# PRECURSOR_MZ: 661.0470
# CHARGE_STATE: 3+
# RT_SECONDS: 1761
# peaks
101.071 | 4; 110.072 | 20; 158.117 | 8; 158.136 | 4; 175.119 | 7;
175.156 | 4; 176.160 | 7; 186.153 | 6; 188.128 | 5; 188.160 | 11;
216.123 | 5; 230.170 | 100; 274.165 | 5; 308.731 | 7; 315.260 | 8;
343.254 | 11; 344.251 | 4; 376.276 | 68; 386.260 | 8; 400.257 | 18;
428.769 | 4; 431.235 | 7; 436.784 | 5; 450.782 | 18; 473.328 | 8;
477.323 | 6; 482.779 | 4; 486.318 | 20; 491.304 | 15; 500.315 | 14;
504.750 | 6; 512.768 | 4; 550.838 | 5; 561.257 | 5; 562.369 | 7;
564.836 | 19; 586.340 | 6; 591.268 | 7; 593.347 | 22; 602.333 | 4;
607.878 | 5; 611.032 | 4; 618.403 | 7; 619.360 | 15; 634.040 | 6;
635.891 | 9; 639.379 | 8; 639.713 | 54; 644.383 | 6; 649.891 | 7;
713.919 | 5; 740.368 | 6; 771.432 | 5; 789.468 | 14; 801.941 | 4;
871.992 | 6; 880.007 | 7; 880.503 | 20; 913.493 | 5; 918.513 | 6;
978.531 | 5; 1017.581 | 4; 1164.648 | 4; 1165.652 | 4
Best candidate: (tmt)-M(ox)K(tmt)ETVEGLQDK(tmt)
Confidence in the match: 99%
PTMs: a TMT 6/10/11-plex tag on the N-terminus, oxidation on M1, a TMT 6/10/11-plex tag on K2 and a TMT 6/10/11-plex tag on K11; Theoretical neutral mass: 1980.1170 Da; Explained intensity: 40%; Backbone bonds with an ion: 6 of 10; Neutral mass: 1980.119 Da; Residues the ladder does not order: M1-T4, G7-L8
Marked peaks:
101.07  immonium Q
230.17  cleaved tag
376.28  y(1)
482.78  b(4)^2+
491.30  y(2)
602.33  y(3)-17
619.36  y(3)
639.71  parent-64^3+
789.47  y(5)
918.51  y(6)
1017.58  y(7)

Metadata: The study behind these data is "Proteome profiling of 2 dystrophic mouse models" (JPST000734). The analysed material came from Mus musculus. Recorded for this sample: strain: C57BL/6 background; material: tibialis anterior muscle; health: mixed: healthy and Duchenne muscular dystrophy models; multiplexed genotypes: wild type, mdx, mdx52 (3 mice each); fraction: IEF fraction 64. Enzymatic digestion was performed using trypsin. Recorded with HCD fragmentation (instrument: Q Exactive).